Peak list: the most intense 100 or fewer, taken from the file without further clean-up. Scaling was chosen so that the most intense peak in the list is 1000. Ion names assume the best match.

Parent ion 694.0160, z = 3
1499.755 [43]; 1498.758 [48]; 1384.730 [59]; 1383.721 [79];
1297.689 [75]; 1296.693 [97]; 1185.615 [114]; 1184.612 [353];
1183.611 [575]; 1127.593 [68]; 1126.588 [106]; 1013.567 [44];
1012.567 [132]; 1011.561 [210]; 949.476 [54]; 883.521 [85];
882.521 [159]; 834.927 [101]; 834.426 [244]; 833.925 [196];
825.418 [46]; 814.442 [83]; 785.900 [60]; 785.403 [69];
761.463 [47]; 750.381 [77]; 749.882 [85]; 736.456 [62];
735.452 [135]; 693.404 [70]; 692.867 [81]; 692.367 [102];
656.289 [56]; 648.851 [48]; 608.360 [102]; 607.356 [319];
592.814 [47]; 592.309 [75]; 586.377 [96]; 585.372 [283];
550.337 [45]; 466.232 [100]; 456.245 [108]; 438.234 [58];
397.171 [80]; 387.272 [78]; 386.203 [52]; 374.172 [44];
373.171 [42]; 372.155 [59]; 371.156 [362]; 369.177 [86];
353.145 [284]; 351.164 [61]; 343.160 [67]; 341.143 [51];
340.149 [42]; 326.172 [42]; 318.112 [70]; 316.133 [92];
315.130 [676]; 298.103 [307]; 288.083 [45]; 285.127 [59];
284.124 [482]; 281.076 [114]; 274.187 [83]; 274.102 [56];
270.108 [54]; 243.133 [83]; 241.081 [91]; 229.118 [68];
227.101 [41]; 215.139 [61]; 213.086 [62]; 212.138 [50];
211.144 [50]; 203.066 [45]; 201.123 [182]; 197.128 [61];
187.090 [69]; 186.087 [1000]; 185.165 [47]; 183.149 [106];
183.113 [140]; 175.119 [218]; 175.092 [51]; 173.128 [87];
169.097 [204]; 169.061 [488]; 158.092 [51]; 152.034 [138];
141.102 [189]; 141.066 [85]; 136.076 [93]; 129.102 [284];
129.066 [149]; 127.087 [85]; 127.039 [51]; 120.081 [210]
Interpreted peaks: 120.081 is Imm-F, 136.076 is Imm-Y, 141.102 is internal PA-CO, 158.092 is a2+, 169.061 is b2-NH3+, 169.097 is internal PA, 173.128 is internal SI-CO, 175.119 is y1+, 183.113 is internal SI-H2O, 186.087 is b2+, 187.090 is b2+ M+1, 197.128 is internal VP, 201.123 is internal SI, 203.066 is internal DS, 229.118 is internal EV, 274.102 is internal ADS, 274.187 is y2+, 284.124 is internal PAD, 285.127 is internal PAD M+1, 298.103 is b3-NH3+, 315.130 is b3+, 316.133 is b3+ M+1, 326.172 is internal EVP, 371.156 is internal PADS, 373.171 is internal DSIG, 387.272 is y3+, 397.171 is b4-NH3+, 550.337 is y4+, 592.309 is y10++, 592.814 is y10++ M+1, 607.356 is y5+, 608.360 is y5+ M+1, 648.851 is y11++, 692.367 is y12++, 692.867 is y12++ M+1, 735.452 is y6+, 736.456 is y6+ M+1, 749.882 is y13++, 750.381 is y13++ M+1, 785.403 is y14++, 785.900 is y14++ M+1, 825.418 is y15-NH3++, 833.925 is y15++, 834.426 is y15++ M+1, 834.927 is y15++ M+2, 882.521 is y7+, 883.521 is y7+ M+1, 1011.561 is y8+, 1012.567 is y8+ M+1, 1013.567 is y8+ M+2, 1126.588 is y9+, 1127.593 is y9+ M+1, 1183.611 is y10+, 1184.612 is y10+ M+1, 1185.615 is y10+ M+2, 1296.693 is y11+, 1297.689 is y11+ M+1, 1383.721 is y12+, 1384.730 is y12+ M+1, 1498.758 is y13+, 1499.755 is y13+ M+1
What it could be:
#1 GQEVPADSIGDEFKGYIVR: 99%
Modifications: none
Molecular formula: C92H142N24O31
Theoretical neutral mass: 2079.0273 Da
Error: -0.5 ppm
Intensity explained: 74%
Backbone bonds with an ion: 17 of 18
Measured neutral mass: 2079.026 Da

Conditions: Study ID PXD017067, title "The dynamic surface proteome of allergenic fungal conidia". Conditions of this sample: organism: Alternaria alternata; material: resting conidia. The sample was digested using trypsin. The mass spectrometer used for acquisition was Q Exactive.